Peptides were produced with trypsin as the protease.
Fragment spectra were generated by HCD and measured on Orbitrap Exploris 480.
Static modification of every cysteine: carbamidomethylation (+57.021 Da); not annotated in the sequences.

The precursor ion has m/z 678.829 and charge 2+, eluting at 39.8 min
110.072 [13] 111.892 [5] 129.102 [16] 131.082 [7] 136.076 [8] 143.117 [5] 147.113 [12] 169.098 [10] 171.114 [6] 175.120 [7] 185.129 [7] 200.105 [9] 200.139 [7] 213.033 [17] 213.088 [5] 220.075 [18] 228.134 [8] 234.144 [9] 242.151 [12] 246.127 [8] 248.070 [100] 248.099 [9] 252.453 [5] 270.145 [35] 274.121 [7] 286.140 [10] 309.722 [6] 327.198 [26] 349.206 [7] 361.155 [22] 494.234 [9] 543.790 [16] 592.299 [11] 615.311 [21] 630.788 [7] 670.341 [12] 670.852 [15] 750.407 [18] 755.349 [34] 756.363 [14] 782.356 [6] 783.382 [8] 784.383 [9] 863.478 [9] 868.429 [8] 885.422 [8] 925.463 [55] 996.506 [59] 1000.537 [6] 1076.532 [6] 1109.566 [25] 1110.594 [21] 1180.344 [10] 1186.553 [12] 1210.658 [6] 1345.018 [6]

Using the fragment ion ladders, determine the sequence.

The precursor ion (m/z 678.829, charge 2+) has a neutral mass of 1355.643 Da.

Stepping through the y ions from the C-terminus, beginning from water plus a proton (19.018):
y1 147.113: +128.095 = K
y3 349.206: +202.093 = a gap consistent with A + M, or T + T
y5 592.299: +243.093 = a gap consistent with D + Q, or E + N, or G + W
y6 755.349: +163.050 = Y
y7 868.429: +113.080 = L/I
y8 925.463: +57.034 = G
y9 996.506: +71.043 = A
Subtracting the last y ion from MH+: 360.14 = an unassigned stretch

From the N-terminus, the b series, with one proton (1.007) as its origin:
b2 248.070: +247.063 = a gap consistent with C(+57.02) + S
b3 361.155: +113.085 = L/I

Result: [247.063]LAGLY[243.093][202.093]K, incomplete where a mass is shown. L is written for L/I.

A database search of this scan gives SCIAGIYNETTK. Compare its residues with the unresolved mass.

SC(cam) accounts for the 247.063 gap (calc. 247.063).
NE accounts for the 243.093 gap (calc. 243.086).
TT accounts for the 202.093 gap (calc. 202.095).
Calculated mass 1355.639 Da; observed 1355.643 Da.

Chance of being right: 99%
Peak identities: 248.070 = b2; 996.506 = y9; 925.463 = y8; 755.349 = y6; 1109.566 = y10; 361.155 = b3; 220.075 = a2; 129.102 = y1-18; 242.151 = internal-IAG; 147.113 = y1; 592.299 = y5; 868.429 = y7; 136.076 = imm Y; 246.127 = internal-CI-28; 274.121 = internal-CI; 349.206 = y3; 185.129 = internal-IA; 171.114 = internal-GI; 143.117 = internal-GI-28